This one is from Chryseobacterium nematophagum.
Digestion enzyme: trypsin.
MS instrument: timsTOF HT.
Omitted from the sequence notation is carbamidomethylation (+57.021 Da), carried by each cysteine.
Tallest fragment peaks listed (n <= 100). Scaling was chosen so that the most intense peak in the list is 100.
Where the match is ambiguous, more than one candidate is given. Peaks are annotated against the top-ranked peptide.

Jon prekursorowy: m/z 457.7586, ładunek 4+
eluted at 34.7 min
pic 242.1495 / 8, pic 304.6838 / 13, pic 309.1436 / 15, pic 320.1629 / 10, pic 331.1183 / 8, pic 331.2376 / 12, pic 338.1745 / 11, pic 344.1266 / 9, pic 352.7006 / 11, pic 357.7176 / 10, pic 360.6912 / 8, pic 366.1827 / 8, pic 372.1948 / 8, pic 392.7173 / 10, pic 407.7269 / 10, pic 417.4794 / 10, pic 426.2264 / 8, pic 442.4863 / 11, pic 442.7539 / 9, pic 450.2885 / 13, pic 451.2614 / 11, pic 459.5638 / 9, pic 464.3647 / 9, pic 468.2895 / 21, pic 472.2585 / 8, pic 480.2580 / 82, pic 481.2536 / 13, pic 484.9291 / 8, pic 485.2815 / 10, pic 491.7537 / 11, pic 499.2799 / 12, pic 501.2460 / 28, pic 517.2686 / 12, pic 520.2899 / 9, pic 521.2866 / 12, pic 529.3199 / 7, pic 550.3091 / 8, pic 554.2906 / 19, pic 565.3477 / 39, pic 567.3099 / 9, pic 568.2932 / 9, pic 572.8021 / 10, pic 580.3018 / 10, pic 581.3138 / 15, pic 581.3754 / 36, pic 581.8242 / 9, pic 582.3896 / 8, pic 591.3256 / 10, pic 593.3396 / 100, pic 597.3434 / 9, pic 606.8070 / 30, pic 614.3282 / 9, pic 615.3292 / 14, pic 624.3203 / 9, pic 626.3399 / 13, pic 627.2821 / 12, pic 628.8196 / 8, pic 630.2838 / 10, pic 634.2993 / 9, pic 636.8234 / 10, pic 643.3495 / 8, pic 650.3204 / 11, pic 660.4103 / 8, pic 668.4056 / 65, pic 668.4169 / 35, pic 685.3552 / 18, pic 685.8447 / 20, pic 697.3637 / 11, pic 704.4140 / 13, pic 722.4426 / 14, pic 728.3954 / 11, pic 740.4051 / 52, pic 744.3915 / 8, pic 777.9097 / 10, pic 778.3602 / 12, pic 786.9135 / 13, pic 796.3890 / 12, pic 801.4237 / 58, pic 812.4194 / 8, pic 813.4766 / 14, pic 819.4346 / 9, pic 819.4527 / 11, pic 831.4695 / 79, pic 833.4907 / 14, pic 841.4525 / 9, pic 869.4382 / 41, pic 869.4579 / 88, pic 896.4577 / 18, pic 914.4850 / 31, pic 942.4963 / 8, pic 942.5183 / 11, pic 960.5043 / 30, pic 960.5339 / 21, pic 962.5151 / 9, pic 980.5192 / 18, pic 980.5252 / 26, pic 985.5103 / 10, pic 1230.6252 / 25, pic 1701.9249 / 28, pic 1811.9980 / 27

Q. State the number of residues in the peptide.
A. It contains 15 residues.

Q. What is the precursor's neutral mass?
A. The m/z less the proton mass (1.00728), all multiplied by 4, is 1827.005 Da.

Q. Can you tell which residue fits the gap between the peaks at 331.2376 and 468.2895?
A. It works out to 137.0519, which fits histidine (H) (residue mass 137.0589).

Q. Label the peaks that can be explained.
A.
| m/z | ion |
|---|---|
| 304.68 | b5 2+ |
| 331.24 | y3 |
| 407.73 | y7-NH3 2+ |
| 451.26 | y4-NH3 |
| 468.29 | y4 |
| 480.26 | int PRPE |
| 499.28 | b8 2+ |
| 501.25 | int YSLH |
| 554.29 | y9 2+ |
| 567.31 | y14 3+ |
| 581.38 | y5 |
| 591.33 | b5-NH3 |
| 593.34 | int PRPEI |
| 615.33 | b10-H2O 2+ |
| 624.32 | b10 2+ |
| 668.41 | y6 |
| 704.41 | b6-NH3 |
| 740.41 | int PRPEIF |
| 831.47 | y7 |
| 841.45 | b14 2+ |
| 942.50 | y8-H2O |
| 960.50 | y8 |
| 980.52 | b8-NH3 |
| 1230.63 | b10-NH3 |

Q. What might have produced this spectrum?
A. KPRPEIFEYSLHLAK (confidence 99%)

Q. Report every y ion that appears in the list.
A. y3, y4, y5, y6, y7, y8, y9 and y14.